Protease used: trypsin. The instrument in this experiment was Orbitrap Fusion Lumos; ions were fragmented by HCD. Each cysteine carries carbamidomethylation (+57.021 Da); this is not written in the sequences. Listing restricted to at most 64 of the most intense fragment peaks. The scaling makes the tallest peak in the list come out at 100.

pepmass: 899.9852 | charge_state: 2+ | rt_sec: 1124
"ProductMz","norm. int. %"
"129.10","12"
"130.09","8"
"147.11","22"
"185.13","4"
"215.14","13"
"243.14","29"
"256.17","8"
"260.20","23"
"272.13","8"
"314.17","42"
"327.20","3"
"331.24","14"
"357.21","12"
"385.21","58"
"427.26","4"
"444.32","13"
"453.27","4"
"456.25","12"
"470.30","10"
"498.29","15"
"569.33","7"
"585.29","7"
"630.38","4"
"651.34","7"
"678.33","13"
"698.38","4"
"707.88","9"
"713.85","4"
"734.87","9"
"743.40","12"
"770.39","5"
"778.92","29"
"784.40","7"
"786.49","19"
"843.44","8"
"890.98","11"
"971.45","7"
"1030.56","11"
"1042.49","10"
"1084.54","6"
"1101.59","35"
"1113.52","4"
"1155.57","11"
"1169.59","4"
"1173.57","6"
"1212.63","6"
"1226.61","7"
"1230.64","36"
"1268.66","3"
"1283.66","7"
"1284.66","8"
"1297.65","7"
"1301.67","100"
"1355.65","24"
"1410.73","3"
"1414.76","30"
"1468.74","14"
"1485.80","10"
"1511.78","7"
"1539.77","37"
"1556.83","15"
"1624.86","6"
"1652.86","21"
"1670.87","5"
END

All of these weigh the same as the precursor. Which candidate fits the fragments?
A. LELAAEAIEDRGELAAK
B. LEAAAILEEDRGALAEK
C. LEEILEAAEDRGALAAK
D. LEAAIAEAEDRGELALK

Option D, LEAAIAEAEDRGELALK.

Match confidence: near certain
Peak labels: 129.10 (y1-H2O), 130.09 (y1-NH3), 147.11 (y1), 185.13 (AI internal), 215.14 (a2), 243.14 (b2), 256.17 (AAI internal), 260.20 (y2), 272.13 (EAA internal), 314.17 (b3), 327.20 (AAIA internal), 331.24 (y3), 357.21 (a4), 385.21 (b4), 427.26 (ELAL internal), 444.32 (y4), 470.30 (a5), 498.29 (b5), 569.33 (b6), 585.29 (b11^2), 630.38 (y6), 651.34 (y12^2), 678.33 (b13^2), 698.38 (b7), 707.88 (y13^2), 734.87 (b14^2), 743.40 (y14^2), 770.39 (b15^2), 778.92 (y15^2), 786.49 (y7), 843.44 (y16^2), 890.98 (prec-H2O^2), 1030.56 (y9), 1101.59 (y10), 1169.59 (b11), 1212.63 (y11-H2O), 1226.61 (b12), 1230.64 (y11), 1283.66 (y12-H2O), 1284.66 (y12-NH3), 1301.67 (y12), 1355.65 (b13), 1414.76 (y13), 1468.74 (b14), 1485.80 (y14), 1511.78 (a15), 1539.77 (b15), 1556.83 (y15), 1624.86 (a16), 1652.86 (b16)